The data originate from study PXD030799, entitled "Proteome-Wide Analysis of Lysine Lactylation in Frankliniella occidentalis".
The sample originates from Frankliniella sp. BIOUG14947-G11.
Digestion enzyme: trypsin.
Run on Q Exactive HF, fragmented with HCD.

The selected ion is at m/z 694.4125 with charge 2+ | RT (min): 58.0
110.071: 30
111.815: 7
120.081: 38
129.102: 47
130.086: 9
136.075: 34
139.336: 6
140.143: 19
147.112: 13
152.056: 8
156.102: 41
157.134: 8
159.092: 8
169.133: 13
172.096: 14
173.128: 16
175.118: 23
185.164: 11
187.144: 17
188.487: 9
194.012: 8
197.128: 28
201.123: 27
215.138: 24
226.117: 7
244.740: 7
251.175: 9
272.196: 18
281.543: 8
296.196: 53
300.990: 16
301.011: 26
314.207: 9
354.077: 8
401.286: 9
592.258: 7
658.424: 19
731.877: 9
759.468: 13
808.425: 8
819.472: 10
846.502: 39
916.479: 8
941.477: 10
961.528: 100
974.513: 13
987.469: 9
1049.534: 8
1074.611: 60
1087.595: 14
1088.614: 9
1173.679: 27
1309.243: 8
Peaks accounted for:
y8: 961.528
y9: 1074.611
b3-18: 296.196
y7: 846.502
b2-18: 197.128
y10: 1173.679
int. TV: 201.123
b2: 215.138
y1: 175.118
y5: 658.424
a2: 187.144
int. TV-28: 173.128
y6: 759.468
y3: 401.286
b3: 314.207
Sequences that fit:
* LTVLDSTGK(+72.02)LLR [probable]
PTMs: lactylation on K9 | Elemental formula: C61H110N16O20 | Theoretical neutral mass: 1386.8082 Da | Error: +1.6 ppm | Bonds covered: 8 of 11 | Source protein: Uncharacterized protein LOC113209752 (LOC113209752, A0A6J1SQX1) | Observed mass: 1386.810 Da | Residues the ladder does not order: L1-T2, G8-K9